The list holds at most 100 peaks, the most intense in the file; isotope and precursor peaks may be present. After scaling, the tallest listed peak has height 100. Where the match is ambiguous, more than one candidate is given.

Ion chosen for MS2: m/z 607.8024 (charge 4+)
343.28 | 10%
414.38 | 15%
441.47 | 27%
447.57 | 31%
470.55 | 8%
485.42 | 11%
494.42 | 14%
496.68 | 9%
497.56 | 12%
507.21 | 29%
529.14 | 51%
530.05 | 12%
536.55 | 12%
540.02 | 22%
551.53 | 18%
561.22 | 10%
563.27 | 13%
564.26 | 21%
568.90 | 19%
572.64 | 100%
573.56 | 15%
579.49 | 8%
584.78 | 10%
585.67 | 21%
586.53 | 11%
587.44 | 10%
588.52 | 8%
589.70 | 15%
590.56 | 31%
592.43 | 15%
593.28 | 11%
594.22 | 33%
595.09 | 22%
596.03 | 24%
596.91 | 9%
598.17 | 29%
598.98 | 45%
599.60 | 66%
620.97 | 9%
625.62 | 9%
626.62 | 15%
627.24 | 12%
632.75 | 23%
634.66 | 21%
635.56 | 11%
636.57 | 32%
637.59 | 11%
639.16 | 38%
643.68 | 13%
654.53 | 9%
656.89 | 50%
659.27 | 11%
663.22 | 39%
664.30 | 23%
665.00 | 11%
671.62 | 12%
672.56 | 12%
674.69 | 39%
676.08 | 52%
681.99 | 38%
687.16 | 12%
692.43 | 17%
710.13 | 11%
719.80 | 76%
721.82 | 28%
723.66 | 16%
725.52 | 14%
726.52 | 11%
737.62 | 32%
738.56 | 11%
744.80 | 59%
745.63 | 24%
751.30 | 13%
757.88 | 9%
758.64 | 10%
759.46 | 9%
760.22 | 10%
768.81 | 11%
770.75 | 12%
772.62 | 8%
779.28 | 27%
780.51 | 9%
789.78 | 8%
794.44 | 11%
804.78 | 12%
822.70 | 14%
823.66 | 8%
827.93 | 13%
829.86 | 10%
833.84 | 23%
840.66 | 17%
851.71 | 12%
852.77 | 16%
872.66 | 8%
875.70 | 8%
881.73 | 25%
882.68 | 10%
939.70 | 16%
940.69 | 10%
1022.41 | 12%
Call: GTTHWAAFDNLASYGVTPVHQR 0.90
Modified residues: none; Calculated monoisotopic mass: 2427.1720 Da; Error: +3.5 ppm; Bonds covered: 2 of 21; Order taken from the database: G1-V16, P18-R22
Annotation: 598.98 b11-18(2+) or y11-18(2+), 636.57 y5, 637.59 y5 iso1, 737.62 y6, 738.56 y6 iso1

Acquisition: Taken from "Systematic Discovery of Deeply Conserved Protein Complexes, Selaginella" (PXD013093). Organism: Selaginella moellendorffii. The sample: run type: fraction series; material: green tissue; extract: native protein extract, size exclusion chromatography; fraction: SEC fraction 23. Peptides were generated by digestion with trypsin. The instrument in this experiment was Orbitrap Fusion Lumos. Fragments were measured at unit resolution, so match them within 0.5 m/z.